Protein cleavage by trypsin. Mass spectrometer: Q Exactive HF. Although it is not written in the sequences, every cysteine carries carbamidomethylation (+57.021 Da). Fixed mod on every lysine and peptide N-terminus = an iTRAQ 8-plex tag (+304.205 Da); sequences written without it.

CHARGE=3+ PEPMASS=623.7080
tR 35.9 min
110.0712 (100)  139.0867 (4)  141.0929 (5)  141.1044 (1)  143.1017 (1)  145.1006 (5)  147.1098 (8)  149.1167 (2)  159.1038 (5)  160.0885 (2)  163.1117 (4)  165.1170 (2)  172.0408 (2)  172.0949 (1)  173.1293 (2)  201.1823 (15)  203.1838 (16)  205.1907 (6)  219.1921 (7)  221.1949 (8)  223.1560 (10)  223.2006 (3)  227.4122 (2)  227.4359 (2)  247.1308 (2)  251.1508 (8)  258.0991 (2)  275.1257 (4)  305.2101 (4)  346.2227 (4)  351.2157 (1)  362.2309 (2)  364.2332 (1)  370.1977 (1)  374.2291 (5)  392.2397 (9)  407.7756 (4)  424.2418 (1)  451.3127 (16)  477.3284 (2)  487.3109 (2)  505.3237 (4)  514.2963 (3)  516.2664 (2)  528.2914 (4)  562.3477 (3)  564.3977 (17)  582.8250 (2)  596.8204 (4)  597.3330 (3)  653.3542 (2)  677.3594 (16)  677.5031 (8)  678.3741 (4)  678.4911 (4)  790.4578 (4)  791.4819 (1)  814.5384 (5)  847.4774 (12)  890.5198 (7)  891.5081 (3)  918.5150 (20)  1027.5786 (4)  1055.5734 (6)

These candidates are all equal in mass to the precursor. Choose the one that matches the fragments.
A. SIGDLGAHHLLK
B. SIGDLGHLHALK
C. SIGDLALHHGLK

A fits best.

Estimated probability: 99%
Matched peaks: 451.3127 (y1 +K); 564.3977 (y2 +L); 814.5384 (y4 +HL); 407.7756 (y4++); 392.2397 (b1 +S); 505.3237 (b2 +I); 562.3477 (b3 +G); 790.4578 (b5 +DL); 847.4774 (b6 +G); 918.5150 (b7 +A); 1055.5734 (b8 +H); 528.2914 (b8++); 596.8204 (b9++ +H); 653.3542 (b10++ +L); 487.3109 (b2-H2O); 477.3284 (a2); 890.5198 (a7); 1027.5786 (a8); 223.1560 (int(HL-CO)); 247.1308 (int(HH-CO)); 251.1508 (int(HL)); 275.1257 (int(HH)); 364.2332 (int(HLL)); 110.0712 (H immonium); 305.2101 (tag ion)